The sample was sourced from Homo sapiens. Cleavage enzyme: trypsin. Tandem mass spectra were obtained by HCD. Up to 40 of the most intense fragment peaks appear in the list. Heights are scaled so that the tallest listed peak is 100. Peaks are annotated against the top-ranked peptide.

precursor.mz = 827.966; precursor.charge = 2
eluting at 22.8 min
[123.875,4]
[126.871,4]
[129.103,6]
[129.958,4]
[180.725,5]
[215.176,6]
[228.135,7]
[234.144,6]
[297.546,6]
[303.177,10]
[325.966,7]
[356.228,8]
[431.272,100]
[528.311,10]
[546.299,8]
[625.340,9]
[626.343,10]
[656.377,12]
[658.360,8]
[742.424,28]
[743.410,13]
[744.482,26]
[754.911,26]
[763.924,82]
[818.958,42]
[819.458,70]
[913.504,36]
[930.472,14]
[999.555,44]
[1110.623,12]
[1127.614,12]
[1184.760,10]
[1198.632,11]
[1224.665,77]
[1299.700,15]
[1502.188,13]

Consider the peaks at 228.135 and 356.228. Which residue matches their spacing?
The two peaks differ by 128.093; this matches lysine (K), residue mass 128.095.

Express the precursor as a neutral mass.
1653.917 Da, found by subtracting 1.00728 from the m/z and multiplying the difference by 2.

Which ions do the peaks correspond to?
{"431.272": "y3", "546.299": "y4", "742.424": "y6", "999.555": "y9", "1127.614": "y10", "1299.700": "y12", "228.135": "b2", "356.228": "b3", "528.311": "b5", "656.377": "b6", "913.504": "b9", "1224.665": "b12", "754.911": "b14^2", "129.103": "y1-18", "818.958": "precursor-18^2", "819.458": "precursor-17^2"}

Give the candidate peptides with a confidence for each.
{"[+42.0106]-KGKTAQGLSPVDQRK": "98%"}